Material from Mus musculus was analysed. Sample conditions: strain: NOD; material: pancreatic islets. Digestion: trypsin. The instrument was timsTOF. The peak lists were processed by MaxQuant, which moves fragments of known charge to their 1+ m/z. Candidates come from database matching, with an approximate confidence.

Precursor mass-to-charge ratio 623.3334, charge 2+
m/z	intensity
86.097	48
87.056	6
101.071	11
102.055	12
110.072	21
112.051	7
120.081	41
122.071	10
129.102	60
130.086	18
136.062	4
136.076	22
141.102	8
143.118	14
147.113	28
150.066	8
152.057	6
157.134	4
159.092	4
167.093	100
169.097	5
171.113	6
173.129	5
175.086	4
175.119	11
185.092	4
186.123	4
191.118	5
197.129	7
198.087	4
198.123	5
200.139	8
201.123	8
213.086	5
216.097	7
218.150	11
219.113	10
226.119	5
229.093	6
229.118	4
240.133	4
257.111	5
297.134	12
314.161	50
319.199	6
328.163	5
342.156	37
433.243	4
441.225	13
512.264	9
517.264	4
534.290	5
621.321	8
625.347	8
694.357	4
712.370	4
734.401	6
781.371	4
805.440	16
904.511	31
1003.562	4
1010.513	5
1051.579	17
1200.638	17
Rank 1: [Carbamidomethyl]-HFVALSTNTAK, probability 65%; H[Carbamidomethyl]FVALSTNTAK, probability 25%
The peaks do not settle the modification site.
Neutral mass: 1244.652 Da
Fragment ions, taking the likeliest candidate:
mz,ion
167.093,a1
129.102,y1-H2O
314.161,a2
86.097,imm(L/I)
120.081,imm(F)
342.156,b2
904.511,y9
147.113,y1
110.072,imm(H)
130.086,y1-NH3
1051.579,y10
805.440,y8
143.118,internal VA-CO
441.225,b3
218.150,y2
512.264,b4
200.139,y2-H2O
625.347,b5
621.321,y6
201.123,y2-NH3
216.097,internal TN
734.401,y7
87.056,imm(N)
319.199,y3
171.113,internal VA
1010.513,b9-H2O
534.290,y5
433.243,y4
712.370,b6
517.264,y5-NH3
198.087,internal TN-H2O